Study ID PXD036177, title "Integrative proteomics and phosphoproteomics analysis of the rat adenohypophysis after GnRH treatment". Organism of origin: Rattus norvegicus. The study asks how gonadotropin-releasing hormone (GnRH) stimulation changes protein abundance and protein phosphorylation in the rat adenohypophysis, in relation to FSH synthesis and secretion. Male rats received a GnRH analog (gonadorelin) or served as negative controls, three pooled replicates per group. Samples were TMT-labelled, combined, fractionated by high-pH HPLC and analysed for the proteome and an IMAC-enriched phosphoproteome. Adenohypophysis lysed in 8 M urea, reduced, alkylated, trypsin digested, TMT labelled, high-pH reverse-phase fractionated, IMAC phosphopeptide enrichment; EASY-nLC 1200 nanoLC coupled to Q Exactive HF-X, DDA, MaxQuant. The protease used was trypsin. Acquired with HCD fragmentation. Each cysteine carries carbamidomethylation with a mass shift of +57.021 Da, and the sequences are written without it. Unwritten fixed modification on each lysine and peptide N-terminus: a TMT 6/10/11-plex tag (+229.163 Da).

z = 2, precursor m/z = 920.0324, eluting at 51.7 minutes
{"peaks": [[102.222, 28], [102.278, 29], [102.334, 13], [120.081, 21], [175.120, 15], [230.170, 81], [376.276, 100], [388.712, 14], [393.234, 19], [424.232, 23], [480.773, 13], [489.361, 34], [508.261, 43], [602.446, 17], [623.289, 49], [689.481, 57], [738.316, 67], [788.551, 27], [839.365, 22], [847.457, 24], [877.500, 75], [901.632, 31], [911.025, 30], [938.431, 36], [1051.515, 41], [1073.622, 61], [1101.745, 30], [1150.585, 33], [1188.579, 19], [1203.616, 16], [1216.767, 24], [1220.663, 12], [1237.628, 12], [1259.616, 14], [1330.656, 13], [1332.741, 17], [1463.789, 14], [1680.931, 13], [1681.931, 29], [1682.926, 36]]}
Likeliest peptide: YDDDTVLVSLLK - high, 99%
Calculated mass: 1838.0443 Da | Matched intensity: 61% | Precursor neutral mass: 1838.050 Da
Peak assignments: 376.276 y1 | 230.170 whole tag | 738.316 b4 | 689.481 y4 | 623.289 b3 | 508.261 b2 | 1051.515 b7 | 938.431 b6 | 489.361 y2 | 1150.585 b8 | 901.632 y6 | 911.025 p-H2O 2+ | 1101.745 y8 | 788.551 y5 | 1216.767 y9 | 839.365 b5 | 393.234 b1 | 602.446 y3 | 1463.789 b11 | 1237.628 b9